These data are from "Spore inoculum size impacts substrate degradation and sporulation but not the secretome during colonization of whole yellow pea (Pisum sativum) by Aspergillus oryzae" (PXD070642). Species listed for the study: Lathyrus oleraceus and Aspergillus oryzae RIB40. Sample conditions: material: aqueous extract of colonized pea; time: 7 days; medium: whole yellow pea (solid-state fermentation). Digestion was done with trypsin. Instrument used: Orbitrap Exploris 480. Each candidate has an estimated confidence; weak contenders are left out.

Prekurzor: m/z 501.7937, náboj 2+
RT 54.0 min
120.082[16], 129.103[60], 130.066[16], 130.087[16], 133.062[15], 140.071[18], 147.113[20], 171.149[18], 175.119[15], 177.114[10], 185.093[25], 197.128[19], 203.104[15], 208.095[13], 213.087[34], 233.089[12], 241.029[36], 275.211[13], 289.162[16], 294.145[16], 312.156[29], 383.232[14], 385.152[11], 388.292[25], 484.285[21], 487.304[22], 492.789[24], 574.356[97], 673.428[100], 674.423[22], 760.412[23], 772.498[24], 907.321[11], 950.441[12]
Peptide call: ETVVADLKK, 99%
Modified residues: none | Formula: C44H79N11O15 | Error: -2.9 ppm | Matched intensity: 55% | Cleavages seen: 6 of 8 | Protein's organism: Aspergillus oryzae | Order not fixed by the main ion series: E1-T2, A5-D6
Peak identities:
129.103  y1-H2O
130.087  y1-NH3
147.113  y1
203.104  a2
213.087  b2-H2O
275.211  y2
312.156  b3-H2O
388.292  y3
492.789  prec-H2O 2+
574.356  y5
673.428  y6
772.498  y7